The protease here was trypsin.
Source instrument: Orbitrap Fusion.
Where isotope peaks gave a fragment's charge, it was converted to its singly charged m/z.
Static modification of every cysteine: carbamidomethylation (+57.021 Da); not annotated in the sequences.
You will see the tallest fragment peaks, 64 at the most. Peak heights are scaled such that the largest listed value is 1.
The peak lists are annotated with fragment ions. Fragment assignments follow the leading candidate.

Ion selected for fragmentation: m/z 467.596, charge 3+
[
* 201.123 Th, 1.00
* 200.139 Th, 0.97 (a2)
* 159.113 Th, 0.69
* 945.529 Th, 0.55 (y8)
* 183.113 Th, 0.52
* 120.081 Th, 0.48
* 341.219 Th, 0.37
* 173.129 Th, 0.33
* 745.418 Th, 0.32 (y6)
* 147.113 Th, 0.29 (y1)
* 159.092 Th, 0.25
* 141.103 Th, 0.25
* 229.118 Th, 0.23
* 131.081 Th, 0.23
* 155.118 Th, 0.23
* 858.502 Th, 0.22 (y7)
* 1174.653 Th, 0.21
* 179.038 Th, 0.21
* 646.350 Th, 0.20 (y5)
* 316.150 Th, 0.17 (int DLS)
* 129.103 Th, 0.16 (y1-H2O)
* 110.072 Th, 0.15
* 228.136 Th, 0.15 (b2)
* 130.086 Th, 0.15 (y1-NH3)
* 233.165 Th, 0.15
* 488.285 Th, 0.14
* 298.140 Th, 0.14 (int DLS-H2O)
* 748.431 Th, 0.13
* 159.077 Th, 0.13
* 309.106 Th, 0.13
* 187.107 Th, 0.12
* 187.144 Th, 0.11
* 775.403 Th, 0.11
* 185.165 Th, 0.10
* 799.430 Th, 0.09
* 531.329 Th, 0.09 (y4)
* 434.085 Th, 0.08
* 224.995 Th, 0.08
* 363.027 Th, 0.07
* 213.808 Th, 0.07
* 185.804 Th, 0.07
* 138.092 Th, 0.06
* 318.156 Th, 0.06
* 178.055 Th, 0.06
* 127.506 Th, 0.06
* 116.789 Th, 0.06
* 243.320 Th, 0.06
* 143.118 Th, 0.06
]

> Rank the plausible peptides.
NLDLSLVDRVEK, 0.99

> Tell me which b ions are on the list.
b2.